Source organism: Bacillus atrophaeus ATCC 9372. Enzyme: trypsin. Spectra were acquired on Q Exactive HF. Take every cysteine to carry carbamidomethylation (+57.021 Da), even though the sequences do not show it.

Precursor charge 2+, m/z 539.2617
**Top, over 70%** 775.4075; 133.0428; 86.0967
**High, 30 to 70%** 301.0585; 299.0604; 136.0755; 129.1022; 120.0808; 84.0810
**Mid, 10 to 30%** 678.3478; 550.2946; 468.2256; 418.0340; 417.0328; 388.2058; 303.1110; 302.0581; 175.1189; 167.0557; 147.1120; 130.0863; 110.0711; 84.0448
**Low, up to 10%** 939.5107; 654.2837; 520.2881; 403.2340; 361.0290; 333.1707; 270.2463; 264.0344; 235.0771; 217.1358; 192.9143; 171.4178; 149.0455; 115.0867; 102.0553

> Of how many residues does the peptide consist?
Peptide length = 9 residues.

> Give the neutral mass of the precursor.
It comes to 1076.509 Da, via (m/z − 1.00728) × 2.

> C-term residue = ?
Arginine, R.

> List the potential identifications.
- AACPQFLDR, probability 0.99

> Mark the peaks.
175.1189 y1+ +R; 403.2340 y3+ +LD; 550.2946 y4+ +F; 678.3478 y5+ +Q; 775.4075 y6+ +P; 388.2058 y6++; 468.2256 y7++ +C; 303.1110 b3+ +AAC; 115.0867 a2+; 84.0448 immonium Q-NH3; 86.0967 immonium L/I; 120.0808 immonium F; 133.0428 immonium C(cam)

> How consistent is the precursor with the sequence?
Theory gives m/z 539.2609; the error is then +1.4 ppm.

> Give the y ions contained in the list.
y1, y3, y4, y5, y6 and y7.

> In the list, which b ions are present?
b3.

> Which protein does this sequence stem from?
3-ketoacyl-(Acyl-carrier-protein) reductase (fabG, A0ABM5LZX1), residues 44 to 52.